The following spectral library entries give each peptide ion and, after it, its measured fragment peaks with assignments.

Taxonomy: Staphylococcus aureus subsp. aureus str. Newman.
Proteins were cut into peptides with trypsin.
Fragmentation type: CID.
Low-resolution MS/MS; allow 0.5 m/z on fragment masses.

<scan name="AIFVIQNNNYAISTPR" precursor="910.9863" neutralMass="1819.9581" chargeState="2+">
<peakList>
  <ion m_z="373.2" RelativeIntensity="28" ann="y(3)"/>
  <ion m_z="460.2" RelativeIntensity="81" ann="y(4)"/>
  <ion m_z="573.2" RelativeIntensity="33"/>
  <ion m_z="644.4" RelativeIntensity="48" ann="y(6)"/>
  <ion m_z="795.7" RelativeIntensity="26"/>
  <ion m_z="796.5" RelativeIntensity="57"/>
  <ion m_z="807.4" RelativeIntensity="72" ann="y(7)"/>
  <ion m_z="808.7" RelativeIntensity="33"/>
  <ion m_z="809.6" RelativeIntensity="27"/>
  <ion m_z="819.0" RelativeIntensity="28" ann="y(14)^2"/>
  <ion m_z="831.3" RelativeIntensity="27"/>
  <ion m_z="838.7" RelativeIntensity="43"/>
  <ion m_z="839.8" RelativeIntensity="24"/>
  <ion m_z="866.7" RelativeIntensity="25" ann="y(15)-H2O^2"/>
  <ion m_z="875.5" RelativeIntensity="100" ann="y(15)^2"/>
  <ion m_z="880.3" RelativeIntensity="24"/>
  <ion m_z="888.3" RelativeIntensity="29"/>
  <ion m_z="889.1" RelativeIntensity="25"/>
  <ion m_z="892.4" RelativeIntensity="42"/>
  <ion m_z="893.3" RelativeIntensity="88"/>
  <ion m_z="898.7" RelativeIntensity="34"/>
  <ion m_z="921.6" RelativeIntensity="28" ann="y(8)"/>
  <ion m_z="923.5" RelativeIntensity="23"/>
  <ion m_z="1035.6" RelativeIntensity="62" ann="y(9)"/>
  <ion m_z="1036.6" RelativeIntensity="24" ann="y(9) iso1"/>
  <ion m_z="1149.6" RelativeIntensity="96" ann="y(10)"/>
  <ion m_z="1160.7" RelativeIntensity="24" ann="b(10)-NH3"/>
  <ion m_z="1170.0" RelativeIntensity="33"/>
  <ion m_z="1170.8" RelativeIntensity="45"/>
  <ion m_z="1171.8" RelativeIntensity="28"/>
  <ion m_z="1177.7" RelativeIntensity="39" ann="b(10)"/>
  <ion m_z="1221.8" RelativeIntensity="32"/>
  <ion m_z="1248.7" RelativeIntensity="37" ann="b(11)"/>
  <ion m_z="1252.0" RelativeIntensity="39"/>
  <ion m_z="1260.7" RelativeIntensity="30"/>
  <ion m_z="1277.7" RelativeIntensity="83" ann="y(11)"/>
  <ion m_z="1344.7" RelativeIntensity="42" ann="b(12)-NH3"/>
  <ion m_z="1361.8" RelativeIntensity="73" ann="b(12)"/>
  <ion m_z="1390.9" RelativeIntensity="45" ann="y(12)"/>
  <ion m_z="1448.8" RelativeIntensity="29" ann="b(13)"/>
</peakList>
</scan>
Reliability: firm, 99%